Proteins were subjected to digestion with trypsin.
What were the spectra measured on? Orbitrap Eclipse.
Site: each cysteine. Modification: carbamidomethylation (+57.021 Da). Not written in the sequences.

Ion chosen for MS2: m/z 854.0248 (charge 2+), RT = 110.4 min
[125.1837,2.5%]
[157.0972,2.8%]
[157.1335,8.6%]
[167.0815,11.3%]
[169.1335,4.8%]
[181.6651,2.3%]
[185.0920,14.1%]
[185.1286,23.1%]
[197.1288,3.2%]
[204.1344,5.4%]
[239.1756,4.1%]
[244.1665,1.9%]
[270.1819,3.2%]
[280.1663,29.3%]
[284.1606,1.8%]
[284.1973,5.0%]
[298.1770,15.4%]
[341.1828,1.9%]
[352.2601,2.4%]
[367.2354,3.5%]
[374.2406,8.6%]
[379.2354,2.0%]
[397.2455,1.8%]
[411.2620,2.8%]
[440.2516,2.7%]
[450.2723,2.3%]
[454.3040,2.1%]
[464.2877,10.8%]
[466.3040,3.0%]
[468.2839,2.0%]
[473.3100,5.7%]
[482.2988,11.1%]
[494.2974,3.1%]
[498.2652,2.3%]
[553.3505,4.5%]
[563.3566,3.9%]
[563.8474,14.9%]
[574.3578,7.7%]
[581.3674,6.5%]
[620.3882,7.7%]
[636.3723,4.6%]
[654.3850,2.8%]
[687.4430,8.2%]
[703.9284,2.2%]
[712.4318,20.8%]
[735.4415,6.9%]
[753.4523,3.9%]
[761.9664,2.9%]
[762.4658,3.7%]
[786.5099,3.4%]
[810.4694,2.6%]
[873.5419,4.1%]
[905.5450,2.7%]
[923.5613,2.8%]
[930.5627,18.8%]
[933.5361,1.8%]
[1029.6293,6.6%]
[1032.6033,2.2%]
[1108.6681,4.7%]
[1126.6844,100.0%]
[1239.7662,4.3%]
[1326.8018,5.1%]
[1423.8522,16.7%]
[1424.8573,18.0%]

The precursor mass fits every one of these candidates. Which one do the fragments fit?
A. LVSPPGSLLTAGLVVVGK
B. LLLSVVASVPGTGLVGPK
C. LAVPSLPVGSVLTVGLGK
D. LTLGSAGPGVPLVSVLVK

LAVPSLPVGSVLTVGLGK (C). Matching b and y ions: 3 for A, 1 for B, 21 for C and 0 for D.

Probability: 0.99
Peaks accounted for: y2 = 204.1344 | y4 = 374.2406 | y5 = 473.3100 | y6 = 574.3578 | y7 = 687.4430 | y8 = 786.5099 | y9 = 873.5419 | y10 = 930.5627 | y11 = 1029.6293 | y12 = 1126.6844 | y12 2+ = 563.8474 | y13 = 1239.7662 | y13 2+ = 620.3882 | y14 = 1326.8018 | y15 = 1423.8522 | y15 2+ = 712.4318 | y16 2+ = 761.9664 | b2 = 185.1286 | b3 = 284.1973 | b5 = 468.2839 | b6 = 581.3674 | y12-H2O = 1108.6681 | y16-NH3 2+ = 753.4523 | b5-H2O = 450.2723 | b6-H2O = 563.3566 | a2 = 157.1335 | VG internal = 157.0972 | PS-H2O internal = 167.0815 | VP-CO internal = 169.1335 | PS internal = 185.0920 | VP internal = 197.1288 | VGL internal = 270.1819 | PSL-H2O internal = 280.1663 | VPS internal = 284.1606 | PSL internal = 298.1770 | PVGS internal = 341.1828 | LPVG internal = 367.2354 | VPSL internal = 397.2455 | PVGSV internal = 440.2516 | PSLPV internal = 494.2974 | y16 2+ M+1 = 762.4658 | y15 M+1 = 1424.8573